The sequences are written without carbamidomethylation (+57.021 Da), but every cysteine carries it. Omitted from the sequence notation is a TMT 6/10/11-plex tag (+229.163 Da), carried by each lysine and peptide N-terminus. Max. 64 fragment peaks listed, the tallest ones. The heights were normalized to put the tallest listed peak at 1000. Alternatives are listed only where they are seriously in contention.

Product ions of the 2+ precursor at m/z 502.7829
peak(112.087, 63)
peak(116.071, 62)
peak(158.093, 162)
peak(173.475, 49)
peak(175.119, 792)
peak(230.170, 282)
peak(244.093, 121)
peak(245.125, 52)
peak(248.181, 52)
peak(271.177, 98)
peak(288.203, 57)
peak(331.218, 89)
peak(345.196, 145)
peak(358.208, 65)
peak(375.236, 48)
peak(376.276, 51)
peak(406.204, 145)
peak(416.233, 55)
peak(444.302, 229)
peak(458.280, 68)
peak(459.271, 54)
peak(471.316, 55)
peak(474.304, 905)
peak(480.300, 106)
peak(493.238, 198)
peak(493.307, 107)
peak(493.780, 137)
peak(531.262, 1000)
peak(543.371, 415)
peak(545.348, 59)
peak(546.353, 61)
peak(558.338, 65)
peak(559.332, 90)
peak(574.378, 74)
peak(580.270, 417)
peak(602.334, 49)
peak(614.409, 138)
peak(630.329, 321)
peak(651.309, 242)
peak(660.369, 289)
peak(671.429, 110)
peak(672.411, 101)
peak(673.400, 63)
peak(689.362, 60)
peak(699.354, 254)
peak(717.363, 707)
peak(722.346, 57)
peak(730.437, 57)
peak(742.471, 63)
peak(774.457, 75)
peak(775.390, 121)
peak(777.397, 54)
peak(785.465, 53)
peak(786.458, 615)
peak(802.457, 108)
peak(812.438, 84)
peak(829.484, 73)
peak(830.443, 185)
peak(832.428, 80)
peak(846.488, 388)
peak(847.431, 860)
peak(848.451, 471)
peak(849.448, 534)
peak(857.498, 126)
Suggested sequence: DADVSIR - 99%
Modifications: only the fixed ones
Formula: C39[13C]4H74N11[15N]O15
Calculated mass: 1003.5501 Da
Mass error: +1.1 ppm
Bond coverage: 6 of 6
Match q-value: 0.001
Source protein: AP-1 complex subunit gamma (CHLRE_16g676650v5, A0A2K3CVC5)
Protein positions: 355-361
Residues the ladder does not order: none
Ions assigned: {"y1 +R": 175.119, "y2 +I": 288.203, "y3 +S": 375.236, "y4 +V": 474.304, "y6 +AD": 660.369, "b1 +D": 345.196, "b2 +A": 416.233, "b3 +D": 531.262, "b4 +V": 630.329, "b5 +S": 717.363, "b6 +I": 830.443, "y1-NH3": 158.093, "y2-NH3": 271.177, "y3-NH3": 358.208, "b5-H2O": 699.354, "b6-H2O": 812.438, "a4": 602.334, "a6": 802.457, "precursor-H2O++": 493.780, "imm(R-NH3)": 112.087, "cleaved tag": 230.170}

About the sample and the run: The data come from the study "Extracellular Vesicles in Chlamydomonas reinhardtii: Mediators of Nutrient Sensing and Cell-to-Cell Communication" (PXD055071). The sample derives from Chlamydomonas reinhardtii. Peptides were produced with trypsin as the protease. MS instrument: Orbitrap Fusion | fragmentation: HCD.